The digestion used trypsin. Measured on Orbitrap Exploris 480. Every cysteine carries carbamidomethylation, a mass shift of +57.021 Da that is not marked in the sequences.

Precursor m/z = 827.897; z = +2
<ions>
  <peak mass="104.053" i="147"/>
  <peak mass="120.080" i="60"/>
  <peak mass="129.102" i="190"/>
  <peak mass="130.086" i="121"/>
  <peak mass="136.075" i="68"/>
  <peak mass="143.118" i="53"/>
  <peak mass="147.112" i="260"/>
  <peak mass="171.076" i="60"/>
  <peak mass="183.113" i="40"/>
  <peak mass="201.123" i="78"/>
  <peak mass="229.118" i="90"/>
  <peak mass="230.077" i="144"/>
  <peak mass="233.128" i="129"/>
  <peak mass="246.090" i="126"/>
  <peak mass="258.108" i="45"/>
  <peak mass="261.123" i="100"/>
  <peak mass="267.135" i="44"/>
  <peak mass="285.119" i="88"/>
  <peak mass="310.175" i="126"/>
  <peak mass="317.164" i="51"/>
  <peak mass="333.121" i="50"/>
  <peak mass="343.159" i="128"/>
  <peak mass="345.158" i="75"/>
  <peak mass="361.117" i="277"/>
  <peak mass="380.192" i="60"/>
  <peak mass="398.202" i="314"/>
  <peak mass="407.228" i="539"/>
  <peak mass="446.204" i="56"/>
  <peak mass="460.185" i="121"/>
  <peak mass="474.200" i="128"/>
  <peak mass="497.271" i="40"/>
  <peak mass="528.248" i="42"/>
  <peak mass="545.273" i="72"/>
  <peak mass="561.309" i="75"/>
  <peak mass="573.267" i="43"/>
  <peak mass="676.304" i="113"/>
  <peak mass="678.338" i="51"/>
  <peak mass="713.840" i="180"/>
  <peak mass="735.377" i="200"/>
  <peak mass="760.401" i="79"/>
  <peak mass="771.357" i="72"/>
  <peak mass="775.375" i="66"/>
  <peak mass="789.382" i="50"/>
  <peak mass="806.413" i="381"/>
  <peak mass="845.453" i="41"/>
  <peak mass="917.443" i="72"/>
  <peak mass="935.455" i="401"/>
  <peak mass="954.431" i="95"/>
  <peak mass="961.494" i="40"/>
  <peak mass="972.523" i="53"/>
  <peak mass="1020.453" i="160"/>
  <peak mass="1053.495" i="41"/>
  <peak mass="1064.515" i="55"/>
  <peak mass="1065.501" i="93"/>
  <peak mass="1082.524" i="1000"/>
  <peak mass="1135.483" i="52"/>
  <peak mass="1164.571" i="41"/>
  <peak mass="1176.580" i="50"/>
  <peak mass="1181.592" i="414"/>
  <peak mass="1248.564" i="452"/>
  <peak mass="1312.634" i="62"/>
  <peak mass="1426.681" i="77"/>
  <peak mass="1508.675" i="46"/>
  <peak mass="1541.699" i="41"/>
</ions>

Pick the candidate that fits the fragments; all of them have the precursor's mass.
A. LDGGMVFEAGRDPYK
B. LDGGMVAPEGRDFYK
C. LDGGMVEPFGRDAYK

A. b and y ions with a match: 19 for A, 14 for B and 14 for C.

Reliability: 0.99
Ions assigned:
ion	m/z
immonium M	104.053
immonium F	120.080
y(1)-H2O	129.102
y(1)-NH3	130.086
immonium Y	136.075
y(1)	147.112
a(2)	201.123
b(2)	229.118
int(DGG)	230.077
int(PY-CO)	233.128
int(GGM)	246.090
int(EAG)	258.108
int(PY)	261.123
y(2)	310.175
b(4)	343.159
int(GGMV)	345.158
int(DGGM)	361.117
y(3)	407.228
a(5)	446.204
b(5)	474.200
a(6)	545.273
b(6)	573.267
y(13)++	713.840
y(6)	735.377
y(14)++	771.357
y(7)-NH3	789.382
y(7)	806.413
y(8)-H2O	917.443
y(8)	935.455
y(9)-H2O	1064.515
y(9)-NH3	1065.501
y(9)	1082.524
y(10)-NH3	1164.571
y(10)	1181.592
b(12)	1248.564
y(11)	1312.634
y(13)	1426.681
b(14)	1508.675
y(14)	1541.699